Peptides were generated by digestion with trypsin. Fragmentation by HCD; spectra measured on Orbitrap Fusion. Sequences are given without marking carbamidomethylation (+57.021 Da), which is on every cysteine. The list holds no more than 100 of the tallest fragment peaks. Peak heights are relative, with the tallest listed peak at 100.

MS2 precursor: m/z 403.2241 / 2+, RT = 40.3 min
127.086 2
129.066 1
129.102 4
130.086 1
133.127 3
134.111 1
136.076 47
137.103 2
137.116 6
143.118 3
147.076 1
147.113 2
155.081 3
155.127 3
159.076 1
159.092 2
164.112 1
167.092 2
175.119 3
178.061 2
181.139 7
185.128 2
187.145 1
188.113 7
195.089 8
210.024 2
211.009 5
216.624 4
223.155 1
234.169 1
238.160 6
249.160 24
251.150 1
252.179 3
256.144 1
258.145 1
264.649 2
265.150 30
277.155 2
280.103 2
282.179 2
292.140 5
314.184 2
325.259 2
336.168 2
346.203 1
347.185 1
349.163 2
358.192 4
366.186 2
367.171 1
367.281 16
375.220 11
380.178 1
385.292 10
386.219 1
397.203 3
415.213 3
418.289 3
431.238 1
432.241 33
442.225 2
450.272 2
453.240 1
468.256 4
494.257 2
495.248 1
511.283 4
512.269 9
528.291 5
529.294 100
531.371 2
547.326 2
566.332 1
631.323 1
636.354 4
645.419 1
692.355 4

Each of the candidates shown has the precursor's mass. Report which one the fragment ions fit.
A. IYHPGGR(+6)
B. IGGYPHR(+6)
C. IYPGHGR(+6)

Answer: C

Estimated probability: 99%
Fragment matches:
ion	m/z
y1	181.139
y2	238.160
y3	375.220
y4	432.241
y4++	216.624
y5	529.294
y5++	265.150
y6	692.355
b2	277.155
y1-NH3	164.112
y3-NH3	358.192
y4-NH3	415.213
y5-NH3	512.269
a2	249.160
int. PG-CO	127.086
int. PG	155.081
int. GH-CO	167.092
int. GH	195.089
int. PGH	292.140
int. PGHG	349.163
Imm-Y	136.076